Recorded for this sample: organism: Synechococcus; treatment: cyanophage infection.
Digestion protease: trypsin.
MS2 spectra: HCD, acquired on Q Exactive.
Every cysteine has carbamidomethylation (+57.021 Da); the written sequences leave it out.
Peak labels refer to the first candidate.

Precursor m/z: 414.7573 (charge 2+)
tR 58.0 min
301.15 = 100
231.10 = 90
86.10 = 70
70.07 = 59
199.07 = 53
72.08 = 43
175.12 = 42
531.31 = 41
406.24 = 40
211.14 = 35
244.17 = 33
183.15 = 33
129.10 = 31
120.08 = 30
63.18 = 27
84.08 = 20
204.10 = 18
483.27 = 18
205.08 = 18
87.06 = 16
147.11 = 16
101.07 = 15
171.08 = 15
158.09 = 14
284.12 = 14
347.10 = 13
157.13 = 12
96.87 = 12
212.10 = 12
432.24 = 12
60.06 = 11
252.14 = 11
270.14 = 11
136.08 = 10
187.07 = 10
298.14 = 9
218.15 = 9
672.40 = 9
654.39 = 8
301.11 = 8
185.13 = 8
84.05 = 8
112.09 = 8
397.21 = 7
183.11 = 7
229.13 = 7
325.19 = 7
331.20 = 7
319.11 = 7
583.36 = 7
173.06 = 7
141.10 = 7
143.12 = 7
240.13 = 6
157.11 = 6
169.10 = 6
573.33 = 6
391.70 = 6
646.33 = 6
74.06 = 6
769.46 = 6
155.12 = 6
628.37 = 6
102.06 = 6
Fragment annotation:
- 84.05: imm. E-H2O
- 86.10: imm. L/I
- 102.06: imm. E
- 112.09: imm. R-NH3
- 157.11: y1-H2O+
- 158.09: y1-NH3+
- 175.12: y1+
- 229.13: y2-NH3+
- 406.24: prec-NH3++
- 583.36: b5+
- 654.39: b6+
- 672.40: y6+
Call: RLEALAR
Confidence: 0.95
Close rivals: none close
Monoisotopic mass: 827.4977 Da
Bond coverage: 3 of 6